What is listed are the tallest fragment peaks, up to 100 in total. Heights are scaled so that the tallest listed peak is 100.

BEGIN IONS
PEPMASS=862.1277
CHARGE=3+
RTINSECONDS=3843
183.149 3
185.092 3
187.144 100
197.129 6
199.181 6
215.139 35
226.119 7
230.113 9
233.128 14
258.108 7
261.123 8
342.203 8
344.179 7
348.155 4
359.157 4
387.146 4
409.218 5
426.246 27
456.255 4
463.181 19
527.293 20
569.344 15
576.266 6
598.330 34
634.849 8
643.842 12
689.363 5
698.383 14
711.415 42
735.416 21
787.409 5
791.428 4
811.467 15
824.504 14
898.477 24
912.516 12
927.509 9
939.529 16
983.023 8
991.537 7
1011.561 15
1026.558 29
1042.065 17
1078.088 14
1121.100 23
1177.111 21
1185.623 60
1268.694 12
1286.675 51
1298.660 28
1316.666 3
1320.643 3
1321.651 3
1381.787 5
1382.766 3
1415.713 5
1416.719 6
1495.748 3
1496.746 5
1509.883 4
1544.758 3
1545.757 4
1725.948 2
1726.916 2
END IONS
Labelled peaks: a2 at 187.144, y20++ at 1185.623, b2 at 215.139, b12-H2O at 1298.660, y7 at 898.477, y19++ at 1121.100, y20-NH3++ at 1177.111, y6 at 735.416, y17++ at 1042.065, y8 at 1011.561, y10 at 1268.694, internal TQ at 230.113, y15++ at 927.509, y16-NH3++ at 983.023, y10++ at 634.849, b3 at 344.179, y16++ at 991.537, b2-H2O at 197.129, y11 at 1381.787, b14++ at 787.409, y12 at 1509.883, b12 at 1316.666, y14 at 1725.948
Candidates, best first:
1. TIESATQQTDKLKELYGQVLYR 99%
Modifications: none | Molecular formula: C114H186N30O38 | Share of listed intensity explained: 48% | Cleavages seen: 12 of 21 | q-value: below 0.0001 | Neutral mass: 2583.361 Da | Order not fixed by the main ion series: T1-I2, S4-A5, T9-D10, K13-E14, G17-R22

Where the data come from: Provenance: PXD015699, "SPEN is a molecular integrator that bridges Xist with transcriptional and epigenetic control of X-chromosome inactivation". Derived from Mus musculus. Experimental condition: material: nuclear extract; extract: GFP-trap immunoprecipitate. Protein digestion was performed with trypsin. Instrument: Q Exactive HF-X; fragmentation: HCD.